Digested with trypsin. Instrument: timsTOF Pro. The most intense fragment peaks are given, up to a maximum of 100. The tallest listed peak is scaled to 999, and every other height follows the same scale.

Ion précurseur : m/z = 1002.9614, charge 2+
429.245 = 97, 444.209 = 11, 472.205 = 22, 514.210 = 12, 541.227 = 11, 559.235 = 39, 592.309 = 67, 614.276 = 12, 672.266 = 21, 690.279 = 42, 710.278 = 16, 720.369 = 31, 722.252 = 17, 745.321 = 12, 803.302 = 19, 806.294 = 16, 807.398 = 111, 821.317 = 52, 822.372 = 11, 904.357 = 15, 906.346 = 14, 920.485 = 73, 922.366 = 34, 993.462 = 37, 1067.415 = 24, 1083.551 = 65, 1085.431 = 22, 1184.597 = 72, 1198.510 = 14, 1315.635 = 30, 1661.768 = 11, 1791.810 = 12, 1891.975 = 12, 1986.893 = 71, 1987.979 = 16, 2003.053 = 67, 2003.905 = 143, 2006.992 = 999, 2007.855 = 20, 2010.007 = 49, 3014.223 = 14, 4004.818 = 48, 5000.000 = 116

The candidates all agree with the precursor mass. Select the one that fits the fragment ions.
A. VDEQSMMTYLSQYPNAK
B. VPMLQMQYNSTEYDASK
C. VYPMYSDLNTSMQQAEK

The answer is A, VDEQSMMTYLSQYPNAK.

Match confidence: 99%
Annotated peaks: {"429.25": "y4", "444.21": "a4", "472.21": "b4", "541.23": "b5-H2O", "559.24": "b5", "592.31": "y5", "672.27": "b6-H2O", "690.28": "b6", "720.37": "y6", "803.30": "b7-H2O", "807.40": "y7", "821.32": "b7", "904.36": "b8-H2O", "920.49": "y8", "922.37": "b8", "1067.42": "b9-H2O", "1083.55": "y9", "1085.43": "b9", "1184.60": "y10", "1198.51": "b10", "1315.64": "y11", "1661.77": "y14"}